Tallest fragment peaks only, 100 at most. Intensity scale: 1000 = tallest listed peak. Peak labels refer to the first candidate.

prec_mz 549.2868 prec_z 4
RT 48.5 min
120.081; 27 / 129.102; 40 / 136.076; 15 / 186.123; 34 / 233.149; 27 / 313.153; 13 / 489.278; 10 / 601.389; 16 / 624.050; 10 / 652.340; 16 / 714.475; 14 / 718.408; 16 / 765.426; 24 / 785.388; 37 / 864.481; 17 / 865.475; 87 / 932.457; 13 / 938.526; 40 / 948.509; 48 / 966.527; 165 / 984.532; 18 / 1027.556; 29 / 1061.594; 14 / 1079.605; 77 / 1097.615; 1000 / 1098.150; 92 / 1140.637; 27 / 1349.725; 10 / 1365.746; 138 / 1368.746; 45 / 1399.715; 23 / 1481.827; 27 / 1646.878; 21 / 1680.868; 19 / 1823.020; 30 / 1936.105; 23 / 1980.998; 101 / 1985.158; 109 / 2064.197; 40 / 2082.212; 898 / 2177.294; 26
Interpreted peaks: 136.076 immonium Y, 186.123 a2, 489.278 y4, 652.340 y5, 765.426 y6, 1027.556 y8, 1140.637 y9, 1365.746 y11, 1680.868 y14, 1980.998 y17
Peptide candidates:
- NVDGKDEAPQLYVLYEKGR (fairly high, 90%)
Theoretical neutral mass: 2193.1066 Da | Precursor error: +5.2 ppm | Share of listed intensity explained: 12% | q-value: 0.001 | Protein: Sialidase-1 (NEU1, A6BMK7) | Protein positions: 379-397 | Protein's organism: Bos taurus | Residues the ladder does not order: N1-V2, D3-K5, D6-A8, P9-Q10, Y12-V13, E16-R19

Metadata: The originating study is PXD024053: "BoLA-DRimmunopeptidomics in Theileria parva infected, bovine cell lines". Organism of origin: Bos taurus. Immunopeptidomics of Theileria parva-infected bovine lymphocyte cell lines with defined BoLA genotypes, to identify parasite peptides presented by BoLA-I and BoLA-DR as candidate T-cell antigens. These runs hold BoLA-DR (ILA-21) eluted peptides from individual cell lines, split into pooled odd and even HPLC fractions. Undigested sample; no protease applied.